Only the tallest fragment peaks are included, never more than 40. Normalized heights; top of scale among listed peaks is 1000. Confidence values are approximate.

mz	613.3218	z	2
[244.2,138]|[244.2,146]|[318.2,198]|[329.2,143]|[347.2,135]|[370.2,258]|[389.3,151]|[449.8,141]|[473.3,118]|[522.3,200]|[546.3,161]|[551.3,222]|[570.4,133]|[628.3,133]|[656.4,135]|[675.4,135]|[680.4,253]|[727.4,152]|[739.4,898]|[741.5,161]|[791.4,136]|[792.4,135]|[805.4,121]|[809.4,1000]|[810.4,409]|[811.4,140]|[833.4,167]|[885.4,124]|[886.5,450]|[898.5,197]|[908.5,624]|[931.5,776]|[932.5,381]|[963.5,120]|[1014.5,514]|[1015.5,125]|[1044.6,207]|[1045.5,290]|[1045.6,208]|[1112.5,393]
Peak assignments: 551.3 (y5) | 680.4 (y6) | 809.4 (y7) | 908.5 (y8) | 1112.5 (y10) | 318.2 (b3) | 546.3 (b5) | 675.4 (b6) | 931.5 (b9) | 1044.6 (b10) | 791.4 (y7-H2O) | 389.3 (a4) | 810.4 (y7 isotope) | 932.5 (b9 isotope)
Proposed peptide: IGFVEEKGALY (confidence 90%)
Modifications: none; Elemental formula: C58H88N12O17; Error: -8.1 ppm; Backbone bonds with an ion: 7 of 10; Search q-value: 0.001; Source protein: PDZ and LIM domain protein 5 (PDLIM5, Q96HC4); Protein's organism: Homo sapiens; Observed mass: 1224.629 Da; Order taken from the database: G2-F3, K7-A9

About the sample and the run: Organism: Homo sapiens. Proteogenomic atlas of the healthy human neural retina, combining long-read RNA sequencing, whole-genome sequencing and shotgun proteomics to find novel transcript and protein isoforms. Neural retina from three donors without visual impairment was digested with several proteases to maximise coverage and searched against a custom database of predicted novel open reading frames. Proteins were cut into peptides with chymotrypsin. Mass spectrometer: timsTOF Pro 2. Expect fragment mass errors of up to 0.5 m/z.